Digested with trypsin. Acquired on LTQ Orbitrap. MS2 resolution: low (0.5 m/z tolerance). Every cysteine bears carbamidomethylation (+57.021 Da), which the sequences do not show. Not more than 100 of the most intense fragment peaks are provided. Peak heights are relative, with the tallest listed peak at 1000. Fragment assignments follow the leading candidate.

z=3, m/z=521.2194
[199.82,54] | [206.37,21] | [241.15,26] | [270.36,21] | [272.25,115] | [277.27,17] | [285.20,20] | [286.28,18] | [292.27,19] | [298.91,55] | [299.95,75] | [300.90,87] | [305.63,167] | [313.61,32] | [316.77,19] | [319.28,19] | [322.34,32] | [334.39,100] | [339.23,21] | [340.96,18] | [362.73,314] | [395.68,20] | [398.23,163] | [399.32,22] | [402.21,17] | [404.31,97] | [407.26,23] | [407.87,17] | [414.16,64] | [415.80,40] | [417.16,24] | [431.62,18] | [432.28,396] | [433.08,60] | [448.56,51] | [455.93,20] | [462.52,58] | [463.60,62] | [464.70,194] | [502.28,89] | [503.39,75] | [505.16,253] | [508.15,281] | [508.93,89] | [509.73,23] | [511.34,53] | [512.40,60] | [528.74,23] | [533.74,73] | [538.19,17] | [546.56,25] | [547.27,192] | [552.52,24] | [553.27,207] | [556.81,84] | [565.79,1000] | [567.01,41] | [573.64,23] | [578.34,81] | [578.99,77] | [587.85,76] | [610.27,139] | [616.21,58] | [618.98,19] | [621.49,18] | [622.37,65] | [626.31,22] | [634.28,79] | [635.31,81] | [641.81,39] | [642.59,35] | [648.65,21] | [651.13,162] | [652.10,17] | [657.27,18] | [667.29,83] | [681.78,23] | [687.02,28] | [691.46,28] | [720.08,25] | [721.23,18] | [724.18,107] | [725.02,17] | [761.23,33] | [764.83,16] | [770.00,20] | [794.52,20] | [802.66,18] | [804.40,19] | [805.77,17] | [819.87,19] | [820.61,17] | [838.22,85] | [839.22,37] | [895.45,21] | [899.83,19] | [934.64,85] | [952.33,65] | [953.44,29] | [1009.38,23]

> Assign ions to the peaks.
y2	272.25
y6²⁺	305.63
y7²⁺	334.39
y8²⁺	362.73
y4-H3PO4	398.23
y4-H3PO4 iso1	399.32
y10-H3PO4²⁺	415.80
b5	432.28
y10²⁺	464.70
b12²⁺	505.16
y11²⁺	508.15
b13²⁺	533.74
b6	547.27
y5	553.27
y12-H2O²⁺	556.81
y12²⁺	565.79
y6	610.27
y13²⁺	622.37
y8-H3PO4	626.31
b7	634.28
y14²⁺	651.13
y7	667.29
b8	691.46
y8 or y15²⁺	724.18
b10	895.45
b12	1009.38

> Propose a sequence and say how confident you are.
#1 GGFGLDSGFGGGGGS(+79.97)PR - confident, 99%

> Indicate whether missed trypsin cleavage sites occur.
Missed cleavages: none.

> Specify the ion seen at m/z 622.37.
m/z 622.37 is identified as y13²⁺, representing the last 13 residues (LDSGFGGGGGSPR), charge 2+.

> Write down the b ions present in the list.
b5, b6, b7, b8, b10, b12 and b13.